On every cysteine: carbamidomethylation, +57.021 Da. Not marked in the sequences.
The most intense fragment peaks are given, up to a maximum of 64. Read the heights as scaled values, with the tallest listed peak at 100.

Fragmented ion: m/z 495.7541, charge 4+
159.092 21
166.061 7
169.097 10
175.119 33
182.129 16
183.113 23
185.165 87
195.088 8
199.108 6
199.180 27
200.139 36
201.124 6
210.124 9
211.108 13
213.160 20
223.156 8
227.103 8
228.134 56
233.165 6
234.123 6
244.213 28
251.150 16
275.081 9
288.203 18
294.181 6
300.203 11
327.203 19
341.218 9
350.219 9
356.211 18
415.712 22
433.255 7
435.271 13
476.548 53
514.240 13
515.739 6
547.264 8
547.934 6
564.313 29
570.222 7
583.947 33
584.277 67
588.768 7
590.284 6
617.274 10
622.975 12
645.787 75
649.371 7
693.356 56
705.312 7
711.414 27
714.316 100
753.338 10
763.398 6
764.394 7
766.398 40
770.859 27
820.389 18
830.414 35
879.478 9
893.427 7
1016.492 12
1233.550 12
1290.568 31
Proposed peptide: IVQVLHGGCWHEEFLR
Confidence: 99%
Modified residues: only the fixed ones; Chemical formula: C90H134N26O23S; Mass error: +1.9 ppm; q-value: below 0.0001; Protein match: AP-2 complex subunit alpha (EHI_153240, A0A8U0WPD3); Location: 471-486; Species: Entamoeba histolytica; Precursor neutral mass: 1978.987 Da; Order not shown by the fragments: none
Fragment matches:
* 159.092 = immonium W
* 175.119 = y1
* 185.165 = a2
* 195.088 = internal-HG
* 200.139 = internal-VQ-CO
* 213.160 = b2
* 223.156 = internal-LH-CO
* 228.134 = internal-VQ
* 251.150 = internal-LH
* 275.081 = internal-GGC
* 288.203 = y2
* 327.203 = internal-VQV
* 341.218 = b3
* 350.219 = internal-VLH
* 415.712 = y6(2+)
* 435.271 = y3
* 476.548 = y11(3+)
* 514.240 = y12(3+)
* 547.264 = y13(3+)
* 564.313 = y4
* 588.768 = y8(2+)
* 617.274 = y9(2+)
* 622.975 = y15(3+)
* 645.787 = y10(2+)
* 693.356 = y5
* 705.312 = y11-H2O(2+)
* 714.316 = y11(2+)
* 770.859 = y12(2+)
* 820.389 = y13(2+)
* 830.414 = y6
* 1016.492 = y7
* 1233.550 = y9
* 1290.568 = y10

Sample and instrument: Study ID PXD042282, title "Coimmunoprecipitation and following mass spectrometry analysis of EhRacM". Source species: Entamoeba histolytica HM-1:IMSS. Conditions of this sample: strain: HM-1:IMSS; material: trophozoites; genotype: empty vector (pEhEx-HA mock); treatment: DSP crosslinking; medium: BIS medium; extract: anti-HA co-immunoprecipitation eluate. Proteolysis was carried out with trypsin. Mass spectrometer used: Orbitrap Fusion Lumos.